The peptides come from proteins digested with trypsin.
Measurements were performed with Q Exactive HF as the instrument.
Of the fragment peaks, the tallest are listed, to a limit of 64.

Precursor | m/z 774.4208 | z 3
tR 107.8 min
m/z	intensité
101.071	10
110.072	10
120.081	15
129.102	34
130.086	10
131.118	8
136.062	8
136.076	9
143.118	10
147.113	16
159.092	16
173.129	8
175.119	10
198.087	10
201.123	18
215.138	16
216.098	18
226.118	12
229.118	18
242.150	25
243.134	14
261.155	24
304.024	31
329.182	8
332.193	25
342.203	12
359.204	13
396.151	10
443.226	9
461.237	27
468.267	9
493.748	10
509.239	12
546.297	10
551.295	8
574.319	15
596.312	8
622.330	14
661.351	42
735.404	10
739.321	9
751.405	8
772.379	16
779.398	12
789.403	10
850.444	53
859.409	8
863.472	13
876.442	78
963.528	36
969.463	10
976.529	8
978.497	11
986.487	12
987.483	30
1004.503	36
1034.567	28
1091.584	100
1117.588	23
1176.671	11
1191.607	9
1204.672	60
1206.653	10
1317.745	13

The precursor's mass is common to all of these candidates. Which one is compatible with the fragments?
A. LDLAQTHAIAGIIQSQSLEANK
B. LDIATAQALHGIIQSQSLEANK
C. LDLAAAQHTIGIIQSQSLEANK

A, that is, LDLAQTHAIAGIIQSQSLEANK. b and y ion matches: 20 for A, 17 for B and 18 for C.

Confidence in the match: 0.99
Fragment ions: 1091.584 (b11) | 876.442 (y8) | 1204.672 (b12) | 850.444 (b8) | 661.351 (y6) | 963.528 (b9) | 1004.503 (y9) | 129.102 (y1-H2O) | 987.483 (y9-NH3) | 1034.567 (b10) | 461.237 (y4) | 242.150 (internal IQ) | 332.193 (y3) | 261.155 (y2) | 1117.588 (y10) | 229.118 (b2) | 201.123 (a2) | 216.098 (internal QS) | 772.379 (y7-NH3) | 147.113 (y1) | 215.138 (internal LE-CO) | 574.319 (y5) | 243.134 (internal LE) | 1317.745 (b13) | 986.487 (y9-H2O) | 779.398 (b7) | 342.203 (b3) | 1176.671 (a12) | 493.748 (y9-H2O 2+) | 101.071 (imm Q) | 789.403 (y7) | 130.086 (y1-NH3) | 110.072 (imm H) | 198.087 (internal QS-H2O) | 546.297 (b11 2+) | 443.226 (y4-H2O) | 751.405 (a7) | 329.182 (internal IQS) | 859.409 (y8-NH3)